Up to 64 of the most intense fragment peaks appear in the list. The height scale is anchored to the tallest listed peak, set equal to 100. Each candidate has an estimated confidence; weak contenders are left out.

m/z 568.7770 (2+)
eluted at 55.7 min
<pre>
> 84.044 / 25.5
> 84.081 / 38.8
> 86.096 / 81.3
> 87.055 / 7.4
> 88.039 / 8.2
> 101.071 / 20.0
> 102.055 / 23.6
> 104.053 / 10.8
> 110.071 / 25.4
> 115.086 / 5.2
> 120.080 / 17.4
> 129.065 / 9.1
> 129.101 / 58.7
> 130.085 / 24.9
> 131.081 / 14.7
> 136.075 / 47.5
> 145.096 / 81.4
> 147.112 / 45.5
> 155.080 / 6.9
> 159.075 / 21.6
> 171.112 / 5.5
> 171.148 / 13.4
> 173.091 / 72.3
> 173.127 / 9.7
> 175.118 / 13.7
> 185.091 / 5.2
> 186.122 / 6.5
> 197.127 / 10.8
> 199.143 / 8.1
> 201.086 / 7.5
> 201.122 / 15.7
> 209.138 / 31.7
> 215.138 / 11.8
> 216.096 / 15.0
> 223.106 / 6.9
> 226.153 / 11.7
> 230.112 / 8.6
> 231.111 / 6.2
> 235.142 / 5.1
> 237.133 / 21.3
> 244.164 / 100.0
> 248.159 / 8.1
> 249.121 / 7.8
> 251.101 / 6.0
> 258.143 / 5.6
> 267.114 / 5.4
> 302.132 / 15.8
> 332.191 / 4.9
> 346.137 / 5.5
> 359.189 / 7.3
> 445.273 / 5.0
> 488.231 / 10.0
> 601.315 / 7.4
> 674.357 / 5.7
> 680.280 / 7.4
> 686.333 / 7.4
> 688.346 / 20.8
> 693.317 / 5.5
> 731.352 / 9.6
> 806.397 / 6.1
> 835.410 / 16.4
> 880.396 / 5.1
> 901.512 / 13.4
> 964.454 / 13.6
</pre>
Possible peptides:
#1 TAEFSIEDPK, 99%
Chemical formula: C50H77N11O19 | Precursor error: -0.2 ppm | Intensity explained: 62% | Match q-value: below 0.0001 | Measured neutral mass: 1135.539 Da
Annotation: y2 at 244.164 | a2 at 145.096 | immonium L/I at 86.096 | b2 at 173.091 | y1-H2O at 129.101 | y1 at 147.112 | immonium K-NH3 at 84.081 | immonium E-H2O at 84.044 | y1-NH3 at 130.085 | immonium E at 102.055 | y6 at 688.346 | immonium F at 120.080 | y7 at 835.410 | b3 at 302.132 | internal-SI at 201.122 | y8 at 964.454 | y2-H2O at 226.153 | y4 at 488.231 | internal-SI-CO at 173.127 | immonium D at 88.039 | internal-AE at 201.086 | y5 at 601.315 | y3 at 359.189 | b2-H2O at 155.080

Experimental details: The biological material was derived from Sparus aurata. Recorded for this sample: material: skin mucus; treatment: hypoxia. Digestion enzyme: trypsin. Note that the instrument was Q Exactive.